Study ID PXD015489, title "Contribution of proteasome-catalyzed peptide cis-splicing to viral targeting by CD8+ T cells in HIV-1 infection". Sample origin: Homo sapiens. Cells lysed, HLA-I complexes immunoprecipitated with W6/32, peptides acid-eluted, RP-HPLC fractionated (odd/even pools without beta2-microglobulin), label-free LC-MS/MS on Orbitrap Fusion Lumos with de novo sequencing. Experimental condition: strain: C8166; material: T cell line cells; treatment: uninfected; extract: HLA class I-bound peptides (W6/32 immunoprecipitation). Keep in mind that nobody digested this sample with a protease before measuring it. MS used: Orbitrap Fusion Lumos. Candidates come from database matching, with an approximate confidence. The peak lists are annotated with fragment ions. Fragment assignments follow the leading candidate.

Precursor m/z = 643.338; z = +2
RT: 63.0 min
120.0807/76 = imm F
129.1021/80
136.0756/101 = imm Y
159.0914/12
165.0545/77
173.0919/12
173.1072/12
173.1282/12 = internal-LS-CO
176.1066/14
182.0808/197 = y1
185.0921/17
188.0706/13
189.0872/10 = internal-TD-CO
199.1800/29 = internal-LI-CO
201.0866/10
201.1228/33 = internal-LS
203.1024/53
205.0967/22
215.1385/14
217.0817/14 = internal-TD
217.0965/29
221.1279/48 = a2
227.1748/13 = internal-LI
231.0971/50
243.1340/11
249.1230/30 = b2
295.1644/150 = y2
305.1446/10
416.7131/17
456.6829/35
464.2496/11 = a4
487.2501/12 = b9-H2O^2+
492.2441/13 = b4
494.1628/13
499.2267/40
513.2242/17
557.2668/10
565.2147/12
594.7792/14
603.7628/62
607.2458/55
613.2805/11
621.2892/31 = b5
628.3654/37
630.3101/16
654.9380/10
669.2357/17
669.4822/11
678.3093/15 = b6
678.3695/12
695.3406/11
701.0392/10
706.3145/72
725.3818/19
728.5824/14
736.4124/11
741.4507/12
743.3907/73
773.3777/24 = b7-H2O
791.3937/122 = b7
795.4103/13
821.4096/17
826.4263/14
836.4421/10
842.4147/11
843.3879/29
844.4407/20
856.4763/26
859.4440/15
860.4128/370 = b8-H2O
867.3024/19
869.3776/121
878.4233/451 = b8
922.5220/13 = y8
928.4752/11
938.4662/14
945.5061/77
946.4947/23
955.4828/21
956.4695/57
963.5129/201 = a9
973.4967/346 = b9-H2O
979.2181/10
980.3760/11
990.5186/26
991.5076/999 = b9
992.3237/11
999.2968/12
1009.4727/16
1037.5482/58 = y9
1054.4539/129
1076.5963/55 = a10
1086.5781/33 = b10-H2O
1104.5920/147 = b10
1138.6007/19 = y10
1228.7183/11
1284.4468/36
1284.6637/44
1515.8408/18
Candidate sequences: {"FTDKEGLSLIY": "99%"}
Modifications: none
Molecular formula: C60H92N12O19
Bonds covered: 10 of 10
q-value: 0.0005
Source protein: Regulator of nonsense transcripts 2 (UPF2, Q9HAU5)
Location: 278-288
Protein's organism: Homo sapiens
Residues the ladder does not order: none